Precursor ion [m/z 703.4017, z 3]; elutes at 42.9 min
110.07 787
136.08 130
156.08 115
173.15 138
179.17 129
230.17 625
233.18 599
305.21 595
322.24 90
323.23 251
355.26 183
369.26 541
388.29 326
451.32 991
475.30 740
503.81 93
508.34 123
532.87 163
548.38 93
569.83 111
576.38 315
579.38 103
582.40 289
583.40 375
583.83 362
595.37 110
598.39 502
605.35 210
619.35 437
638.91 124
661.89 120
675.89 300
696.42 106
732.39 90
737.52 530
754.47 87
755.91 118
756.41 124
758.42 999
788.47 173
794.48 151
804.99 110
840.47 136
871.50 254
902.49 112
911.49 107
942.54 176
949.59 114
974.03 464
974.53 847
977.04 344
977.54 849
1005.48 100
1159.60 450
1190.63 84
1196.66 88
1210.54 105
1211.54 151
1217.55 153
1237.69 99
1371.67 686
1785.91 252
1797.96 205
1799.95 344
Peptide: (+304.21)-K(+304.21)PDGC(+57.02)AIC(+57.02)FK(+304.21)
Conf.: 99%
Mods: a TMTpro tag on the N-terminus, a TMTpro tag on K1, carbamidomethylation on C5, carbamidomethylation on C8 and a TMTpro tag on K10
Molecular formula: C75[13C]21H157N17[15N]6O24S2
Monoisotopic mass: 2107.1740 Da
Cleavages seen: 8 of 9
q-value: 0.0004
Protein match: Protein angel homolog 2 (ANGEL2, Q5VTE6)
Position in protein: 250-259
Measured neutral mass: 2107.183 Da
Interpreted peaks: tag ion (305.21), b1^2+ (369.26), y1 (451.32), b3^2+ (475.30), b4^2+ (503.81), b5^2+ (583.83), y2 (598.39), b6^2+ (619.35), b7^2+ (675.89), b1 (737.52), b8^2+ (755.91), b8^2+ 13C (756.41), y3 (758.42), y4 (871.50), y5 (942.54), b3 (949.59), y7 (1159.60), b6 (1237.69), y9 (1371.67)

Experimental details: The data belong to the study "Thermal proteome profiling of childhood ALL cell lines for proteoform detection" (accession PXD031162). Sample source (organism): Homo sapiens. Sample details: material: cells; health: childhood B cell precursor acute lymphoblastic leukemia; extract: soluble protein after heat treatment; fraction: 55. Enzymatic digestion was performed using trypsin. Acquisition details: instrument Q Exactive HF, fragmentation HCD.